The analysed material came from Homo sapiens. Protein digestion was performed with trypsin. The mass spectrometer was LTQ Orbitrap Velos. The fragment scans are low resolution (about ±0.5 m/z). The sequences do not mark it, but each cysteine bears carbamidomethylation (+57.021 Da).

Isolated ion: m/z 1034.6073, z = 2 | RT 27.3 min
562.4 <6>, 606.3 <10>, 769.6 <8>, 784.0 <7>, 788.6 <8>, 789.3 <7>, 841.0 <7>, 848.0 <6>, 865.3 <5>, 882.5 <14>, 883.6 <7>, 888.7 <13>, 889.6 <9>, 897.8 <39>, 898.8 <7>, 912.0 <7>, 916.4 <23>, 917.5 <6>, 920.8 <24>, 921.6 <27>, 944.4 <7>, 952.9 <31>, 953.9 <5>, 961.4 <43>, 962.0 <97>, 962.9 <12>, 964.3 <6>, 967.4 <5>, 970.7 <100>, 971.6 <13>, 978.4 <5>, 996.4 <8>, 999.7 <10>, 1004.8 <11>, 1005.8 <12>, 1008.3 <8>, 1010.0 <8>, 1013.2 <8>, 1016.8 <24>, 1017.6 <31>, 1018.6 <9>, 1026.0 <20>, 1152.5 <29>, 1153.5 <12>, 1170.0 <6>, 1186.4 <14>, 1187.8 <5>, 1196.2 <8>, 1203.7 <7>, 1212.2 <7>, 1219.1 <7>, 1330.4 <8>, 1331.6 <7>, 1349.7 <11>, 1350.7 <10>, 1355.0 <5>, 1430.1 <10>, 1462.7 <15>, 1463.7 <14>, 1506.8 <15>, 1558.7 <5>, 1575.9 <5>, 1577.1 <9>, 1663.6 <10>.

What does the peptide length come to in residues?
A total of 18 residues.

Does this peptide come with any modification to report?
No reportable modification.

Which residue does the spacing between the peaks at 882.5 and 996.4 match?
Difference 113.9, in line with asparagine (N) (residue mass 114.0).

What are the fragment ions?
y5 562.4, y9 916.4, y12 1349.7, y13 1462.7, y14^2+ 788.6, b5 606.3, b7 882.5, b8 996.4, b9 1152.5, b13 1506.8, b15^2+ 841.0, b16^2+ 897.8, b17^2+ 962.0, y16-H2O^2+ 912.0, b7-NH3 865.3, b8-H2O 978.4, b7 isotope 883.6, y9 isotope 917.5, b9 isotope 1153.5, y12 isotope 1350.7, y13 isotope 1463.7

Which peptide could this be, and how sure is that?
{"NLHKLLYNRPGTVSSLKK": "near certain, 99%"}

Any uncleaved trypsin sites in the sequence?
2 skipped, after K4 and K17.

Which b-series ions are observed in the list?
b5, b7, b8, b9, b13, b15, b16 and b17.

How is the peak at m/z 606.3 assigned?
Ion b5 is the peak at m/z 606.3: the first 5 residues (NLHKL), charge 1+.